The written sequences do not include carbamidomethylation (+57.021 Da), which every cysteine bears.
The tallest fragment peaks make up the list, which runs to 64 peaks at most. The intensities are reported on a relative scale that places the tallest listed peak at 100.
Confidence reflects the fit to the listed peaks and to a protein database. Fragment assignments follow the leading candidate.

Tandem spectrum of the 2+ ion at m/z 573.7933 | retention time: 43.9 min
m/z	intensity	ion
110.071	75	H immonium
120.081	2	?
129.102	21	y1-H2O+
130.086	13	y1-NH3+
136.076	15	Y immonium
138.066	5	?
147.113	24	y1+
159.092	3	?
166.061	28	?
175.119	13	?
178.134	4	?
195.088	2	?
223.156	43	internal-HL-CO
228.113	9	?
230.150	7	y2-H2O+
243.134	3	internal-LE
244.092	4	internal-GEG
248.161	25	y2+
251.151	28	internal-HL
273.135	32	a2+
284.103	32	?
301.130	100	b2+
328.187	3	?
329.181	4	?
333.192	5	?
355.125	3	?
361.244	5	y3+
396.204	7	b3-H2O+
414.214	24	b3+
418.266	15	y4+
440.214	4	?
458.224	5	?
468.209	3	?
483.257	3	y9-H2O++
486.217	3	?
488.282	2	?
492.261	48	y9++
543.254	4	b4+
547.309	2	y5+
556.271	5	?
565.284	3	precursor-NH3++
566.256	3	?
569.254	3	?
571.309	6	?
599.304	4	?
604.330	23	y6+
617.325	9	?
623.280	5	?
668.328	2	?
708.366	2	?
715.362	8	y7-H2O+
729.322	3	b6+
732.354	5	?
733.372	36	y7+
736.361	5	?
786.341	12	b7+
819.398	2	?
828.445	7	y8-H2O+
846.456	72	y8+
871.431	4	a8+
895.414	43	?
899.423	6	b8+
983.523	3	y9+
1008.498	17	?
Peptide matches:
* YHLEGEGLTK 0.99
Modified residues: none; Chemical formula: C51H79N13O17; Calculated monoisotopic mass: 1145.5717 Da; Precursor error: +0.3 ppm; Explained intensity: 73%; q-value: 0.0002

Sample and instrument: Digestion of the proteins employed trypsin. Acquisition details: instrument Orbitrap Exploris 480, fragmentation HCD.